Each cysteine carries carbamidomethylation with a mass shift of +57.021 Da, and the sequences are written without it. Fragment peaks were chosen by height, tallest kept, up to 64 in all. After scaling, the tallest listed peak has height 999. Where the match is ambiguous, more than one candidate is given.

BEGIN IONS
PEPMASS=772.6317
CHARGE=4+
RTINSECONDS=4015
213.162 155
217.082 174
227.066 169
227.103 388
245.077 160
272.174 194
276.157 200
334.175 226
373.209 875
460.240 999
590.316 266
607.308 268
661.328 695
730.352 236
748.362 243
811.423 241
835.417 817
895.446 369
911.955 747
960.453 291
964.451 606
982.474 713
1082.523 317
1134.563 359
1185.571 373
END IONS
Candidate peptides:
1) FRIEDSFSVKEQLQDMGLEDLFSPEK	probable, 90%
Modified residues: none
Calculated monoisotopic mass: 3086.4907 Da
Precursor error: +2.3 ppm
Explained intensity: 82%
Backbone bonds with an ion: 12 of 25
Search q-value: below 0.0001
Source protein: Antithrombin-III (SERPINC1, P41361)
Neutral mass: 3086.498 Da
Order not shown by the fragments: F1-D5, V9-D15, G17-L18, D20-L21, E25-K26
Peaks accounted for: 460.240 y4; 373.209 y3; 835.417 y7; 911.955 b15(2+); 982.474 b8; 661.328 b5; 964.451 y8; 227.103 int(PE); 895.446 b7; 1134.563 y10; 607.308 y5; 748.362 b6; 730.352 b6-18; 334.175 int(FSV); 276.157 y2; 217.082 int(ED-28); 227.066 int(ED-18); 245.077 int(ED)

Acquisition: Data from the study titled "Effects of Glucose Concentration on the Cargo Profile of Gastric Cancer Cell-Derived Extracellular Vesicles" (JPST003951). Taxon: Mus musculus. EVs isolated from conditioned media of GAN-KP cells; proteins analysed by LC-MS/MS on a Q Exactive and searched against SwissProt Mus musculus. Recorded for this sample: strain: GAN-KP gastric cancer cells; material: extracellular vesicles from conditioned medium. Cleaved with trypsin. Instrument | Q Exactive.